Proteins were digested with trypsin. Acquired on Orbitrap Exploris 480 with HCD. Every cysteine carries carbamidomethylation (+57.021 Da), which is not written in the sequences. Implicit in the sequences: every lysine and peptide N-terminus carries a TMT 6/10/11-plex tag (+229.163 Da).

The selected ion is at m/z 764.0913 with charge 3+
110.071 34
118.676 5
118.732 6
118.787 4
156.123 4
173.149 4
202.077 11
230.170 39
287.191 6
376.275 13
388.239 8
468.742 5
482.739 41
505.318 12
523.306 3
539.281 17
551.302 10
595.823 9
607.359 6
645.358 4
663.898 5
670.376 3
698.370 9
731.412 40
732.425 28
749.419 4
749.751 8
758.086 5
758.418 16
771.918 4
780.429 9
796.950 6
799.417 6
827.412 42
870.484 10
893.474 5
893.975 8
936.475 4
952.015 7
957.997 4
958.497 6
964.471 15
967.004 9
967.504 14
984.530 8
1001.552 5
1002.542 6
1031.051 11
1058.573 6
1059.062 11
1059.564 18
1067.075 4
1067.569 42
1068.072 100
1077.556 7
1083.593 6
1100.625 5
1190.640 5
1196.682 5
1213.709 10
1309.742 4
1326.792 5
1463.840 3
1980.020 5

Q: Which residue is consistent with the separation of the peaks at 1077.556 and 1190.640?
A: A gap of 113.084 fits leucine or isoleucine (L/I), residue mass 113.084.

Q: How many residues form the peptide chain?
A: Residues: 15.

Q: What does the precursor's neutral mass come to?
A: 2289.252 Da, the result of (m/z minus 1.00728) times 3.

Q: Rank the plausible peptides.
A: GTYFEHILVNRPEEK
How sure: very high, 99%

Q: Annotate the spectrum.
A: 827.412 b(5); 482.739 b(6) 2+; 731.412 y(4); 230.170 whole tag; 110.071 Imm-H; 732.425 y(10) 2+; 539.281 b(7) 2+; 758.418 precursor-NH3 3+; 964.471 b(6); 376.275 y(1); 505.318 y(2); 870.484 y(12) 2+; 1213.709 y(8); 551.302 b(3); 698.370 b(4); 595.823 b(8) 2+; 780.429 b(11) 2+; 984.530 y(6)-NH3; 388.239 b(2); 893.975 b(13) 2+ isotope; 1077.556 b(7); 952.015 y(13) 2+; 796.950 y(11) 2+; 287.191 b(1); 1083.593 y(7)-NH3; 1002.542 y(14) 2+; 607.359 y(8) 2+; 958.497 b(14) 2+ isotope; 799.417 a(5); 758.086 precursor-H2O 3+; 1100.625 y(7); 893.474 b(13) 2+; 1196.682 y(8)-NH3; 1326.792 y(9); 663.898 y(9) 2+; 1001.552 y(6); 1190.640 b(8); 771.918 b(11)-NH3 2+; 957.997 b(14) 2+; 936.475 a(6); 645.358 b(9) 2+; 670.376 a(4); 1463.840 y(10); 523.306 a(3)

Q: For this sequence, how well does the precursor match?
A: With a calculated m/z of 764.0914, the error comes to -0.1 ppm.

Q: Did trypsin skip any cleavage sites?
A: No, none.